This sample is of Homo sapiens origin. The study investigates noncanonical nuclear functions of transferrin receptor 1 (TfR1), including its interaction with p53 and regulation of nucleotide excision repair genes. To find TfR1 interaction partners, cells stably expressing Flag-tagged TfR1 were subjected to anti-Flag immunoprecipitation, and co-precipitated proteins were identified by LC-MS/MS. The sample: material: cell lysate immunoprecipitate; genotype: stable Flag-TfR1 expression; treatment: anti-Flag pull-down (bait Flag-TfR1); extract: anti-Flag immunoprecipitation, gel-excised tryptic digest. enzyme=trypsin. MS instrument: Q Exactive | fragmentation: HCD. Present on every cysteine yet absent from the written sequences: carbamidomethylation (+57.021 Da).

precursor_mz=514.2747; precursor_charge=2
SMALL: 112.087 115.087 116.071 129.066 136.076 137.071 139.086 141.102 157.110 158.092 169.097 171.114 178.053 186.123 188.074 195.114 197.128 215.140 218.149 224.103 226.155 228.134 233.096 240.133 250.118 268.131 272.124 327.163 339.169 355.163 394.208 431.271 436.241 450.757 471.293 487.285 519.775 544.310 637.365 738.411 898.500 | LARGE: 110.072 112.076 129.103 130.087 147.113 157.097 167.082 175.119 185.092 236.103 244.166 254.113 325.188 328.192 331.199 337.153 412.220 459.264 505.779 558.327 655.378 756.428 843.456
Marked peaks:
  147.113 y1 +K
  244.166 y2 +P
  331.199 y3 +S
  487.285 y4 +K(+27.99)
  558.327 y5 +A
  655.378 y6 +P
  328.192 y6(2+)
  756.428 y7 +T
  843.456 y8 +S
  185.092 b2 +SP
  272.124 b3 +S
  129.103 y1-H2O
  130.087 y1-NH3
  226.155 y2-H2O
  637.365 y6-H2O
  738.411 y7-H2O
  167.082 b2-H2O
  254.113 b3-H2O
  355.163 b4-H2O
  157.097 a2
  141.102 int(PA-CO)
  169.097 int(PA)
  228.134 int(AK(+27.99))
  325.188 int(PAK(+27.99))
  412.220 int(PAK(+27.99)S)
Likeliest peptide: SPSTPAK(+27.99)SPK 90%
Modified residues: formylation on K7 | Molecular formula: C44H74N12O16 | Backbone bonds with an ion: 8 of 9 | Source protein: Myb-binding protein 1A (MYBBP1A, Q9BQG0) | Location: 1241-1250 | Taxon: Homo sapiens